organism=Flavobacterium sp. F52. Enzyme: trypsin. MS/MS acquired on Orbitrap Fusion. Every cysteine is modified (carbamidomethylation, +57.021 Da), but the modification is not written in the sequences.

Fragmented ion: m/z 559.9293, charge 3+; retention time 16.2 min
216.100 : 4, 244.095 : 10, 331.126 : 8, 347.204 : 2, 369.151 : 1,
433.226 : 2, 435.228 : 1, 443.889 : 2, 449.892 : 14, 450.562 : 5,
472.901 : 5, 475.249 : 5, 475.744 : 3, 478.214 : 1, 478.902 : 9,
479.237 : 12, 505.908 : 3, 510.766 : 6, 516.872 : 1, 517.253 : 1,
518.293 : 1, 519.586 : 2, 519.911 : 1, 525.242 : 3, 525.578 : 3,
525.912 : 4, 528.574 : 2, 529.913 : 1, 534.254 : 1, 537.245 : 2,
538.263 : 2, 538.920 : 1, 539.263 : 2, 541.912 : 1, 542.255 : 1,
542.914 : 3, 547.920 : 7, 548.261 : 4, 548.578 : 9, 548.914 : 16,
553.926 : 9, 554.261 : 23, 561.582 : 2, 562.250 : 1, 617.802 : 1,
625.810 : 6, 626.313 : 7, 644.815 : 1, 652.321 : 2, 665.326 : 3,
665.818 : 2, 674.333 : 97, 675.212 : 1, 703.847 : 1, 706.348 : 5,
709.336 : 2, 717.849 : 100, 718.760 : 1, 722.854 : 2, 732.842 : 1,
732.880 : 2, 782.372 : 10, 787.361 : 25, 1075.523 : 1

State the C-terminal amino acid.
Arginine [R].

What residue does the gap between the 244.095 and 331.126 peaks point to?
A gap of 87.031 fits serine (S), residue mass 87.032.

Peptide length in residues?
15 residues.

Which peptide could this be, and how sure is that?
NESPETASRPFDATR (secure)

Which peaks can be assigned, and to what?
717.849 → y13 2+
674.333 → y12 2+
554.261 → precursor-NH3 3+
449.892 → y12 3+
479.237 → y13 3+ isotope
782.372 → y14 2+
244.095 → b2
478.902 → y13 3+
553.926 → precursor-H2O 3+
331.126 → b3
626.313 → y11 2+ isotope
625.810 → y11 2+
510.766 → y9 2+
706.348 → y6
475.249 → y8 2+
216.100 → a2
665.326 → y12-H2O 2+
665.818 → y12-NH3 2+
347.204 → y3
709.336 → y13-NH3 2+
478.214 → b9-NH3 2+